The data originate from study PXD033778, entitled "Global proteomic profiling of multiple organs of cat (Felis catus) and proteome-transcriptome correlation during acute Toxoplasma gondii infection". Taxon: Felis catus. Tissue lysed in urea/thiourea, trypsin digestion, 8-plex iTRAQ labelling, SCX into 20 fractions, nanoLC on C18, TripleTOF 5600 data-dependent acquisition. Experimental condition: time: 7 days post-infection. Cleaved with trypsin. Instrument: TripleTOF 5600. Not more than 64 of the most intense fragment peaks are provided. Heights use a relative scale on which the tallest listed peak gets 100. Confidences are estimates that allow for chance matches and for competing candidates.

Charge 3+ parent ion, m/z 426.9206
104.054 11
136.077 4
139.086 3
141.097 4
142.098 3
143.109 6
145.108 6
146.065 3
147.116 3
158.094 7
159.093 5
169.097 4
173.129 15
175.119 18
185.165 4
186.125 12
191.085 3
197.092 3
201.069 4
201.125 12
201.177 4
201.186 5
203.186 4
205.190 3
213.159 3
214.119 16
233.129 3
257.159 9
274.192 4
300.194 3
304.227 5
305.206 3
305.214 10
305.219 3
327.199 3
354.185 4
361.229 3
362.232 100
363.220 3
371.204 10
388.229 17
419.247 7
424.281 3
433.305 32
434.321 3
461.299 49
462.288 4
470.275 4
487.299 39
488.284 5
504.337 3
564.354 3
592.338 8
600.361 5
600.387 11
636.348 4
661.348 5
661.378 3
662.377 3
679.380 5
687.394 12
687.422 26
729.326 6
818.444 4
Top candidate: (itraq8)-GVMSLVNVR, 99%
Elemental formula: C48[13C]7H99N16[15N]O15S | Error: -2.6 ppm | Bonds covered: 8 of 8 | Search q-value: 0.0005 | Source protein: Ankyrin repeat and FYVE domain containing 1 (ANKFY1, A0ABI7XGR6)
Assigned peaks:
104.054 11 imm(M)
136.077 4 unknown
139.086 3 unknown
141.097 4 unknown
142.098 3 unknown
143.109 6 unknown
145.108 6 unknown
146.065 3 unknown
147.116 3 unknown
158.094 7 y1-NH3
159.093 5 unknown
169.097 4 unknown
173.129 15 SL-CO internal
175.119 18 y1
185.165 4 LV-CO internal
186.125 12 VN-CO internal
191.085 3 unknown
197.092 3 unknown
201.069 4 unknown
201.125 12 SL internal
201.177 4 unknown
201.186 5 unknown
203.186 4 unknown
205.190 3 unknown
213.159 3 LV internal
214.119 16 VN internal
233.129 3 unknown
257.159 9 y2-NH3
274.192 4 y2
300.194 3 SLV internal
304.227 5 unknown
305.206 3 unknown
305.214 10 intact tag
305.219 3 unknown
327.199 3 unknown
354.185 4 unknown
361.229 3 unknown
362.232 100 b1
363.220 3 unknown
371.204 10 y3-NH3
388.229 17 y3
419.247 7 unknown
424.281 3 unknown
433.305 32 a2
434.321 3 unknown
461.299 49 b2
462.288 4 unknown
470.275 4 y4-NH3
487.299 39 y4
488.284 5 unknown
504.337 3 unknown
564.354 3 a3
592.338 8 b3
600.361 5 unknown
600.387 11 y5
636.348 4 unknown
661.348 5 unknown
661.378 3 b4-H2O
662.377 3 unknown
679.380 5 b4
687.394 12 unknown
687.422 26 y6
729.326 6 unknown
818.444 4 y7